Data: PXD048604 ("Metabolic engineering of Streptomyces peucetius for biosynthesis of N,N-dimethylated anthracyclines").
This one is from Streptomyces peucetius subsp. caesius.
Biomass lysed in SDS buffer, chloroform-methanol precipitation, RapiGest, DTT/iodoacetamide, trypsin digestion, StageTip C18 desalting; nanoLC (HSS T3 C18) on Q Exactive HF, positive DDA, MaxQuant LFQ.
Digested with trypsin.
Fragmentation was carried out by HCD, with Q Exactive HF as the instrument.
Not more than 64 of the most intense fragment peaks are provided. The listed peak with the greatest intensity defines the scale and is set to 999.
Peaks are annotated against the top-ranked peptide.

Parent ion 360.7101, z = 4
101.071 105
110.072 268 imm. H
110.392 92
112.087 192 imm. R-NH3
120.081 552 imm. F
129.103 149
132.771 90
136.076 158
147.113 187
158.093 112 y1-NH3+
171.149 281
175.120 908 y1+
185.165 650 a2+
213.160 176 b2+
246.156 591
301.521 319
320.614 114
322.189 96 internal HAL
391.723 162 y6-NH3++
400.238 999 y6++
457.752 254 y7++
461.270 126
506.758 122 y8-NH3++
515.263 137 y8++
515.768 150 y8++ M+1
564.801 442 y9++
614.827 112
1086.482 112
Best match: VLVVDDHALFRR, probability 99%
Modifications: none | Theoretical neutral mass: 1438.8045 Da | Precursor error: +4.7 ppm | Bond coverage: 6 of 11 | Protein match: Response regulator transcription factor (OGH68_13655, A0ABY6I9J6) | Location: 40-51 | Species: Streptomyces peucetius | Measured neutral mass: 1438.811 Da | Order not shown by the fragments: V1-L2, H7-R11